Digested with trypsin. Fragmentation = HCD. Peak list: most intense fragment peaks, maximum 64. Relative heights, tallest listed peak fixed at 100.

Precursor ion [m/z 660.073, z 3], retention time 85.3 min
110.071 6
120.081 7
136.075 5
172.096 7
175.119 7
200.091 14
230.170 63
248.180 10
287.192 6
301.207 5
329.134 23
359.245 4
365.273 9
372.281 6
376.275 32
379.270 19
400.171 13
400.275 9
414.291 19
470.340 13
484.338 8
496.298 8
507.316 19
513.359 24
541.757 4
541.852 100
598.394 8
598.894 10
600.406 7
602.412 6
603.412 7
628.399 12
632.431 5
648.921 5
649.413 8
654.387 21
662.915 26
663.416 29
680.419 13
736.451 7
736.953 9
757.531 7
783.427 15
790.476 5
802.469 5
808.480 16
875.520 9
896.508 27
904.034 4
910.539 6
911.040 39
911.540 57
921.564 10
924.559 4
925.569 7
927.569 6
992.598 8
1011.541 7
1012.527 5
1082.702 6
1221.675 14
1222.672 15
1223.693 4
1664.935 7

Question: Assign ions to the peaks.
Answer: 120.081 [imm F], 230.170 [intact tag], 287.192 [b1], 359.245 [y1-NH3], 372.281 [a2], 376.275 [y1], 379.270 [b3^2+], 400.275 [b2], 484.338 [b5^2+], 507.316 [y2], 541.852 [b6^2+], 598.394 [b7^2+], 598.894 [b7^2+ isotope], 654.387 [y3], 662.915 [b8^2+], 663.416 [b8^2+ isotope], 736.451 [b9^2+], 736.953 [b9^2+ isotope], 757.531 [b3], 783.427 [y4], 896.508 [y5], 1011.541 [y6], 1082.702 [b6], 1221.675 [y8], 1222.672 [y8 isotope]

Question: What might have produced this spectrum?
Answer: [TMT6plex]-GLK[TMT6plex]PLDIEFMK[TMT6plex], probability 0.99